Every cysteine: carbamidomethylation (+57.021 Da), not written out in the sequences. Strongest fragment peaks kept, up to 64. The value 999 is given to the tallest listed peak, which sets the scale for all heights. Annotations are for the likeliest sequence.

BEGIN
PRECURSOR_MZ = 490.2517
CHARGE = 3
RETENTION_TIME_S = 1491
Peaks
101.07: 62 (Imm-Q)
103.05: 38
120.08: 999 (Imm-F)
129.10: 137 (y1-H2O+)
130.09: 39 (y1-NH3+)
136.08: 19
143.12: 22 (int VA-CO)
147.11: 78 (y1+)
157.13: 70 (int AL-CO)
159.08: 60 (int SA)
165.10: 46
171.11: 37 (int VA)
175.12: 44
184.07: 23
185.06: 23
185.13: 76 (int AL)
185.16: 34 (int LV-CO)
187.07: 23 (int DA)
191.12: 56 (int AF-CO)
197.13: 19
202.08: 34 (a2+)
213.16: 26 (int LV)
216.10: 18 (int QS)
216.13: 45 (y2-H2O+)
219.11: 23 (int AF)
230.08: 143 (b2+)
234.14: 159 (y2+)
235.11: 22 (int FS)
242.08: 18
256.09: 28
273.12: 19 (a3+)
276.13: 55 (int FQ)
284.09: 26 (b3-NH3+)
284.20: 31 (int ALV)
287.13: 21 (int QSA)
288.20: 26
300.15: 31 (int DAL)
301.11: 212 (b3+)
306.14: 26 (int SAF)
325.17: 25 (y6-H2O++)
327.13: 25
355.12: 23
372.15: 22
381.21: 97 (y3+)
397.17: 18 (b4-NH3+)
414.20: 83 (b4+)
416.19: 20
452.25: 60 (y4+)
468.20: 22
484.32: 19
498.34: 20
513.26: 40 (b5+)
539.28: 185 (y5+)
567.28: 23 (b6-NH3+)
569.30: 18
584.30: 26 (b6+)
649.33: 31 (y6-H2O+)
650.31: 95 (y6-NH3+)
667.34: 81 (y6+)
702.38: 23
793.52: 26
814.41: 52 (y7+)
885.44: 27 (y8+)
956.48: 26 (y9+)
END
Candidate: NDALVAAFQSAFSK
ID confidence: very strong, 99%
Mods: none | Molecular formula: C66H101N17O21 | Error: -1.7 ppm | Share of listed intensity explained: 87% | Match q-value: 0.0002 | Stretches of unproven order: N1-D2

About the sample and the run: Protein digestion was performed with trypsin. Recorded with HCD fragmentation (instrument: Q Exactive HF).